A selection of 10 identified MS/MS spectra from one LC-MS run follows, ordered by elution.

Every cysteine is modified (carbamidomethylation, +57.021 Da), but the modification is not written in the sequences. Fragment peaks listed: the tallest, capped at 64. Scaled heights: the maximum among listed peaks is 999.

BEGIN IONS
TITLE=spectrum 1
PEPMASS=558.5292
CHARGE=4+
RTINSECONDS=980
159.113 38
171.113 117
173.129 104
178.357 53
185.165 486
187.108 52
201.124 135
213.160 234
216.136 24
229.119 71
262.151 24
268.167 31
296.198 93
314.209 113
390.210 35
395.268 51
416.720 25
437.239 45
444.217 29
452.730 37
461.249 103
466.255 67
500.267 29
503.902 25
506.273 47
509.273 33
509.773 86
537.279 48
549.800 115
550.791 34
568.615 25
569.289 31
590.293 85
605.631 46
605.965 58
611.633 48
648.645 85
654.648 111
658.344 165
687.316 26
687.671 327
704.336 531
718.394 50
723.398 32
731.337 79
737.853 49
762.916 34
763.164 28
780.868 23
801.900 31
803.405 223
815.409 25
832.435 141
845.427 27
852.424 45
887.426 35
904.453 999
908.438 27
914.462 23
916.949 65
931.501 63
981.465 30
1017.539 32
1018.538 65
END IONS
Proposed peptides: {"AVVEETKVEEDESKPEGVEK": 0.90}
Assigned peaks: 171.113 b2 | 437.239 y8²⁺ | 568.615 y15³⁺ | 611.633 y16³⁺ | 654.648 y17³⁺ | 658.344 y6 | 687.671 y18³⁺ | 737.853 y13²⁺ | 801.900 y14²⁺ | 852.424 y15²⁺ | 908.438 y16-NH3²⁺ | 916.949 y16²⁺ | 981.465 y17²⁺
Another precursor seems to contribute: VITVNEAQSR, charge 2, m/z 558.80; its peaks: 213.160 b2 | 262.151 y2 | 314.209 b3 | 390.210 y3 | 461.249 y4 | 590.293 y5 | 704.336 y6 | 803.405 y7 | 904.453 y8 | 1017.539 y9

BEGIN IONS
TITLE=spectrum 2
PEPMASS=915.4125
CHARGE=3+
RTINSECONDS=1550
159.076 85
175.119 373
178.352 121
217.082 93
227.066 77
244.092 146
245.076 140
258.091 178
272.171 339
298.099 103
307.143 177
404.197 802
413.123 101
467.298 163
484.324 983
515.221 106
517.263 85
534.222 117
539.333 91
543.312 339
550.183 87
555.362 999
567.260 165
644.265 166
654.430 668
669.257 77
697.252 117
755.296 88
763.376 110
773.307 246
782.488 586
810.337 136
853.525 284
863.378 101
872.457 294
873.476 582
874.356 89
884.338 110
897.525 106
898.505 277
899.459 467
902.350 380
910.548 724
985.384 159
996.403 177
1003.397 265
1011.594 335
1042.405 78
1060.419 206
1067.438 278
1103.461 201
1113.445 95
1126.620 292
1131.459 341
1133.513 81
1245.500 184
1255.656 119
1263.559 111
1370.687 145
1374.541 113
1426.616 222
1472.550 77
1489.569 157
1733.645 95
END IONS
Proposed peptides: {"ENRDEEETGANEDEDTGAQVAPIVR": 0.99}
Assigned peaks: 159.076 internal TG | 175.119 y1 | 217.082 internal DT | 227.066 b2-NH3 | 244.092 b2 | 245.076 internal DE | 467.298 y4-NH3 | 484.324 y4 | 515.221 b4 | 555.362 y5 | 644.265 b5 | 654.430 y6 | 755.296 b6-H2O | 773.307 b6 | 782.488 y7 | 853.525 y8 | 874.356 a7 | 884.338 b7-H2O | 902.350 b7 | 910.548 y9 | 985.384 b8-H2O | 1003.397 b8 | 1011.594 y10 | 1042.405 b9-H2O | 1060.419 b9 | 1103.461 a10 | 1113.445 b10-H2O | 1126.620 y11 | 1131.459 b10 | 1245.500 b11 | 1255.656 y12 | 1370.687 y13 | 1374.541 b12 | 1472.550 b13-NH3 | 1489.569 b13 | 1733.645 b15

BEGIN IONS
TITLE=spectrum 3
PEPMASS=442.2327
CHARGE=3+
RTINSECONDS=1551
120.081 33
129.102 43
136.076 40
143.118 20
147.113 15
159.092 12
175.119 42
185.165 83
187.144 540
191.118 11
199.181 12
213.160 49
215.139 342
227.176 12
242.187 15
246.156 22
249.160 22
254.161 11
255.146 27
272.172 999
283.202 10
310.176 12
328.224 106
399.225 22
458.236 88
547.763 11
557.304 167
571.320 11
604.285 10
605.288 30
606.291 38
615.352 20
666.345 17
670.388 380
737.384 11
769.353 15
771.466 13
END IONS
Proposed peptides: {"VIEGDLMKEYK": 0.85}
Assigned peaks: 129.102 y1-H2O | 136.076 immonium Y | 147.113 y1 | 185.165 a2 | 213.160 b2 | 310.176 y2 | 399.225 b4 | 547.763 y9-H2O²⁺
Another precursor seems to contribute: TLLVADPR, charge 2, m/z 442.76; its peaks: 175.119 y1 | 215.139 b2 | 272.172 y2 | 328.224 b3 | 458.236 y4 | 557.304 y5 | 670.388 y6

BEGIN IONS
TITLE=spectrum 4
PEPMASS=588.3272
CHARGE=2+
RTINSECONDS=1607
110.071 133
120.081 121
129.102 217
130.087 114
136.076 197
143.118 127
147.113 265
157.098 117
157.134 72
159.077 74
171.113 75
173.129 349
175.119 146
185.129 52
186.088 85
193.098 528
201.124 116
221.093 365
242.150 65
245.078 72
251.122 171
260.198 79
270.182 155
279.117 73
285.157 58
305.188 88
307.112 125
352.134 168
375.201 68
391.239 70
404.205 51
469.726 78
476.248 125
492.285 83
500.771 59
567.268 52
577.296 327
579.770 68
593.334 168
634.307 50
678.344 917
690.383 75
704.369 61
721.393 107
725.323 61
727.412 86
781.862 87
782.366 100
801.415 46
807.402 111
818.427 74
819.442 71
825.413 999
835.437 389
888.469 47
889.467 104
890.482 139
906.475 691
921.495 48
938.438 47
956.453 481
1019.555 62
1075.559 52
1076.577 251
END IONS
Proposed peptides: {"VGIANQTTMLK": 0.99}
Assigned peaks: 129.102 a2 | 130.087 y1-NH3 | 147.113 y1 | 157.098 b2 | 242.150 internal GIA | 260.198 y2 | 270.182 b3 | 391.239 y3 | 492.285 y4 | 593.334 y5 | 704.369 y6-NH3 | 721.393 y6 | 835.437 y7 | 888.469 y8-H2O | 906.475 y8 | 1019.555 y9 | 1076.577 y10
Another precursor seems to contribute: GYMFTTTAER, charge 2, m/z 588.77; its peaks: 175.119 y1 | 221.093 b2 | 352.134 b3 | 375.201 y3 | 476.248 y4 | 577.296 y5 | 678.344 y6 | 825.413 y7 | 956.453 y8

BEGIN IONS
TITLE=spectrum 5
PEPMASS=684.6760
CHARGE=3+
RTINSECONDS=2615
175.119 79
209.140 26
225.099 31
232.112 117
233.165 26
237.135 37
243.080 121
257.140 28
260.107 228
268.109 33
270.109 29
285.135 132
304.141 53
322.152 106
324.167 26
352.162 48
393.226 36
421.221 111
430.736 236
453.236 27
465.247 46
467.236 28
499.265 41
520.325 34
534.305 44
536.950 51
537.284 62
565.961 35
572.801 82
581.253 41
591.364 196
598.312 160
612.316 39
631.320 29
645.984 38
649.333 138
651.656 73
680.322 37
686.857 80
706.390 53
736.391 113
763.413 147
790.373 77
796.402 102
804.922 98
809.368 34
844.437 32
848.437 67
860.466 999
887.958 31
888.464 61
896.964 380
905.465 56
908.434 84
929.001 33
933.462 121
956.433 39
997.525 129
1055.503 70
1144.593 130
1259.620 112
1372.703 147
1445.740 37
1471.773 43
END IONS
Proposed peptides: {"VCPSHVLDFHPGDAFVVR": 0.99}
Assigned peaks: 175.119 y1 | 209.140 internal HV-CO | 225.099 internal SH | 232.112 a2 | 237.135 internal HV | 257.140 internal FH-CO | 260.107 b2 | 270.109 internal PGD | 285.135 internal FH | 304.141 internal PSH-H2O | 322.152 internal PSH | 324.167 internal SHV | 421.221 internal PSHV | 430.736 y8²⁺ | 465.247 internal HVLD | 499.265 y9²⁺ | 520.325 y4 | 534.305 internal PSHVL | 565.961 y15³⁺ | 572.801 y10²⁺ | 581.253 b5 | 591.364 y5 | 598.312 y16³⁺ | 649.333 internal PSHVLD | 651.656 y17³⁺ | 680.322 b6 | 686.857 y12²⁺ | 706.390 y6 | 736.391 y13²⁺ | 763.413 y7 | 796.402 y14-NH3²⁺ | 804.922 y14²⁺ | 848.437 y15²⁺ | 860.466 y8 | 887.958 y16-H2O²⁺ | 888.464 y16-H2O²⁺+i | 896.964 y16²⁺ | 908.434 b8 | 997.525 y9 | 1055.503 b9 | 1144.593 y10 | 1259.620 y11 | 1372.703 y12 | 1471.773 y13

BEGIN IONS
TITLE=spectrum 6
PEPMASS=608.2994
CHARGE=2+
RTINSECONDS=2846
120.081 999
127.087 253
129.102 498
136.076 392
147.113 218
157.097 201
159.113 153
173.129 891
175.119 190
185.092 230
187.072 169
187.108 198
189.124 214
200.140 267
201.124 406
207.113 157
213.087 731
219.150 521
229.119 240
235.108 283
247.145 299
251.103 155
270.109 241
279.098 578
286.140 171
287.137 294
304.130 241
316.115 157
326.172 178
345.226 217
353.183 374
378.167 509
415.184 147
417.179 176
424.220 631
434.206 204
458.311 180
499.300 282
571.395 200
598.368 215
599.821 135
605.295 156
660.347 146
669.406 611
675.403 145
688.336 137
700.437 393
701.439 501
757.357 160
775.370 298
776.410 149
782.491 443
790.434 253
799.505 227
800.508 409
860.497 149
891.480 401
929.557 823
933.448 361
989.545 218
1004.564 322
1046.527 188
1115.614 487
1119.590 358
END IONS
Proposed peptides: {"FVESAATSFSVA": 0.90}
Assigned peaks: 120.081 immonium F | 189.124 y2 | 219.150 a2 | 247.145 b2 | 605.295 b6 | 688.336 b7-H2O | 775.370 b8-H2O
Another precursor seems to contribute: VGEEVEILGLR, charge 2, m/z 607.34; its peaks: 157.097 b2 | 175.119 y1 | 286.140 b3 | 345.226 y3 | 415.184 b4 | 458.311 y4 | 571.395 y5 | 700.437 y6 | 799.505 y7

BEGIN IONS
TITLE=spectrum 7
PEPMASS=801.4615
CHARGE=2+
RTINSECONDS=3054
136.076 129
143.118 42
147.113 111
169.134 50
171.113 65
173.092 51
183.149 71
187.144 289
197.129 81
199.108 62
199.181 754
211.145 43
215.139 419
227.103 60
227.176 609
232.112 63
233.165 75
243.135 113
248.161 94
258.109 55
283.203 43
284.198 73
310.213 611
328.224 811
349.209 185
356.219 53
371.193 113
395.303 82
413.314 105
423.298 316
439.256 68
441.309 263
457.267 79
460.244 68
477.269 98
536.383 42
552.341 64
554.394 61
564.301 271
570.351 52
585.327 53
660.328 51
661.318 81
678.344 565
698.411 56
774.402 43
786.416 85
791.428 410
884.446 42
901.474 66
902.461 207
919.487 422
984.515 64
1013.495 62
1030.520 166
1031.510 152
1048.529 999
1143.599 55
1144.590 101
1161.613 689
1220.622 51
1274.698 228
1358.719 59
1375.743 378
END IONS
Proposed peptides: {"LITLLEQINSQTTK": 0.99}
Assigned peaks: 147.113 y1 | 187.144 internal IT-CO | 197.129 internal IT-H2O | 199.181 a2 | 215.139 internal IT | 227.176 b2 | 243.135 internal LE | 248.161 y2 | 258.109 internal EQ | 310.213 b3-H2O | 328.224 b3 | 349.209 y3 | 356.219 internal LLE | 371.193 internal LEQ | 413.314 a4 | 423.298 b4-H2O | 441.309 b4 | 457.267 internal TLLE | 460.244 y8²⁺ | 477.269 y4 | 536.383 b5-H2O | 554.394 b5 | 564.301 y5 | 660.328 y6-H2O | 661.318 y6-NH3 | 678.344 y6 | 774.402 y7-NH3 | 791.428 y7 | 901.474 y8-H2O | 902.461 y8-NH3 | 919.487 y8 | 1030.520 y9-H2O | 1031.510 y9-NH3 | 1048.529 y9 | 1143.599 y10-H2O | 1144.590 y10-NH3 | 1161.613 y10 | 1274.698 y11 | 1358.719 y12-NH3 | 1375.743 y12

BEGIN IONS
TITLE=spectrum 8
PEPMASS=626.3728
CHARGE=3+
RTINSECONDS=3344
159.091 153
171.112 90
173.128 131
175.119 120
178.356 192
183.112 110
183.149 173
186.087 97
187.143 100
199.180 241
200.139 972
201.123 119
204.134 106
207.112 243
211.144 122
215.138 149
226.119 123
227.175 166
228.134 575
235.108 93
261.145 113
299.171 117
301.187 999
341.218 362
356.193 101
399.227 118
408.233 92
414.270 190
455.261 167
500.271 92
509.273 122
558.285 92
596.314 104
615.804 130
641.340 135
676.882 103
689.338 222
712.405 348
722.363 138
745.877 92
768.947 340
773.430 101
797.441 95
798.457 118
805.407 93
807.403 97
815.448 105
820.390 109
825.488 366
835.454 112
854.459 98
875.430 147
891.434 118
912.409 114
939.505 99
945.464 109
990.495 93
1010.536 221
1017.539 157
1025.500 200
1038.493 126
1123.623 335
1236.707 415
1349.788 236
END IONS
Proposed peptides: {"NILIAVGGRPFIPDIPGK": 0.90}
Assigned peaks: 200.139 a2 | 204.134 y2 | 228.134 b2 | 301.187 y3 | 341.218 b3 | 414.270 y4 | 455.261 internal PFIP | 676.882 y13²⁺ | 712.405 y14²⁺ | 768.947 y15²⁺ | 825.488 y16²⁺

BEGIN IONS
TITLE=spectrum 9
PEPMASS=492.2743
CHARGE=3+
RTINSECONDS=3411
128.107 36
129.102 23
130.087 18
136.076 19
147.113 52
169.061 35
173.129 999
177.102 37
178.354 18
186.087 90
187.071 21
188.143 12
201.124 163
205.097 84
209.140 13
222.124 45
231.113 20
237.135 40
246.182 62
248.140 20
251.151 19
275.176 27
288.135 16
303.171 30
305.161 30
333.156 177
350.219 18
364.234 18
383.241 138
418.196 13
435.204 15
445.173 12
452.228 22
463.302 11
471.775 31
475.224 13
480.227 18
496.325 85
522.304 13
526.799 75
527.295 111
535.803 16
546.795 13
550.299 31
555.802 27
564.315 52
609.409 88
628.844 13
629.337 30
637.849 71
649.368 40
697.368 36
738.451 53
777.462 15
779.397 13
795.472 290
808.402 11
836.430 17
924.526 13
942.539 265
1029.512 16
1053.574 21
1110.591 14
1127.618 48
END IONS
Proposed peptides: {"SIFGQFGELLHVK": 0.99}
Assigned peaks: 129.102 y1-H2O | 130.087 y1-NH3 | 147.113 y1 | 169.061 internal GE-H2O | 173.129 a2 | 177.102 internal FG-CO | 186.087 internal GQ | 187.071 internal GE | 201.124 b2 | 205.097 internal FG | 209.140 internal HV-CO | 237.135 internal HV | 246.182 y2 | 251.151 internal LH | 333.156 internal FGQ | 350.219 internal LHV | 364.234 internal LLH | 383.241 y3 | 463.302 internal LLHV | 471.775 y8²⁺ | 480.227 internal FGQF | 496.325 y4 | 526.799 y9-H2O²⁺ | 527.295 y9-NH3²⁺ | 535.803 y9²⁺ | 555.802 y10-NH3²⁺ | 564.315 y10²⁺ | 609.409 y5 | 628.844 y11-H2O²⁺ | 629.337 y11-NH3²⁺ | 637.849 y11²⁺ | 738.451 y6 | 777.462 y7-H2O | 795.472 y7 | 924.526 y8-H2O | 942.539 y8 | 1053.574 y9-NH3 | 1110.591 y10-NH3 | 1127.618 y10

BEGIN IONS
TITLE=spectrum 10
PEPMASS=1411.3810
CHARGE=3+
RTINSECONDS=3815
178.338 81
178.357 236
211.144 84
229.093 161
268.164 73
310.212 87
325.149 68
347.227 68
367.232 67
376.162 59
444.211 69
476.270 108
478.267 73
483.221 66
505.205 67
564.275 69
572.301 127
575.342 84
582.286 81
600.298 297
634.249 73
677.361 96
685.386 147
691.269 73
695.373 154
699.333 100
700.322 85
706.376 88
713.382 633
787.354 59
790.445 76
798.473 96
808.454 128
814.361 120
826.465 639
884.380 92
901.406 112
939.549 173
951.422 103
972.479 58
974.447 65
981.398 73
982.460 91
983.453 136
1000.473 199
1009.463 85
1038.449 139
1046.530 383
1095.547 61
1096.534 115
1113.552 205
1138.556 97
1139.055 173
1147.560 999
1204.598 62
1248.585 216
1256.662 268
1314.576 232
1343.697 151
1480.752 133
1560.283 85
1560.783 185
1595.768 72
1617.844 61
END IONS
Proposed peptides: {"NGGFEEGPLVLPGSTTGVLIPPFIEDDHSPLPGWMVESLK": 0.90}
Assigned peaks: 211.144 internal PL | 229.093 b3 | 268.164 internal GPL | 310.212 internal PLV | 347.227 y3 | 367.232 internal GPLV | 376.162 b4 | 444.211 internal PGSTT | 476.270 y4 | 505.205 b5 | 575.342 y5 | 634.249 b6 | 691.269 b7 | 699.333 internal PPFIED | 706.376 y6 | 884.380 b9-NH3 | 901.406 b9 | 972.479 a10 | 982.460 b10-H2O | 983.453 b10-NH3 | 1000.473 b10 | 1046.530 y9 | 1095.547 b11-H2O | 1096.534 b11-NH3 | 1113.552 b11 | 1138.556 y20-H2O²⁺ | 1139.055 y20-NH3²⁺ | 1147.560 y20²⁺ | 1256.662 y11 | 1343.697 y12 | 1480.752 y13 | 1560.283 y29²⁺ | 1560.783 y29²⁺+i | 1595.768 y14

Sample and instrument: The biological source of the sample is Arabidopsis thaliana. Protein digestion was performed with trypsin. Fragmentation by HCD; spectra measured on Orbitrap Fusion Lumos.